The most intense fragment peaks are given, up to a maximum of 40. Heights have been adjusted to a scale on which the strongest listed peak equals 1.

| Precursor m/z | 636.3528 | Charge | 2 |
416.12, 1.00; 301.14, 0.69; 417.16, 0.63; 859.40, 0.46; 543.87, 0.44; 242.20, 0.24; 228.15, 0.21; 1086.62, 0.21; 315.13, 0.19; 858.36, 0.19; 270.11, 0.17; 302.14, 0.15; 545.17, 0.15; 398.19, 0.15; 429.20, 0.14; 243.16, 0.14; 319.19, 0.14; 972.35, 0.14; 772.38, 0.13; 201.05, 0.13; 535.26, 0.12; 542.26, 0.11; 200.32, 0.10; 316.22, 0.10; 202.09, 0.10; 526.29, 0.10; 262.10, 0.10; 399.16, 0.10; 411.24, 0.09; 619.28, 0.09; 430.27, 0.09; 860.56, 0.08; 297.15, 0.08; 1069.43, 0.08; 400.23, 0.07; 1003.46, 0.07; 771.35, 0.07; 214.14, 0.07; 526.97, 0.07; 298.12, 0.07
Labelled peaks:
- y2, 262.10
- y3, 319.19
- y4, 416.12
- y7, 771.35
- y8, 858.36
- b3, 301.14
- y4-H2O, 398.19
- y5-H2O, 526.29
Match: SVNLSNLKPGDK
Match confidence: secure, 99%
Modifications: none; Formula: C54H94N16O19; Mass error: +2.3 ppm; Backbone bonds with an ion: 6 of 11; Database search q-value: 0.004; Specificity: one end was not made by the enzyme; Stretches of unproven order: S1-N3, N6-K8, D11-K12

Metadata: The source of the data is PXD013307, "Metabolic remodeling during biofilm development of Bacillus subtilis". Organism(s): Bacillus subtilis subsp. subtilis NCIB 3610 = ATCC 6051 = DSM 10. Conditions of this sample: strain: NCIB 3610; material: pellicle biofilm cells; time: 28 h. Enzyme used for proteolysis: trypsin. Fragment ions were generated by HCD. The fragment scans are low resolution (about ±0.5 m/z).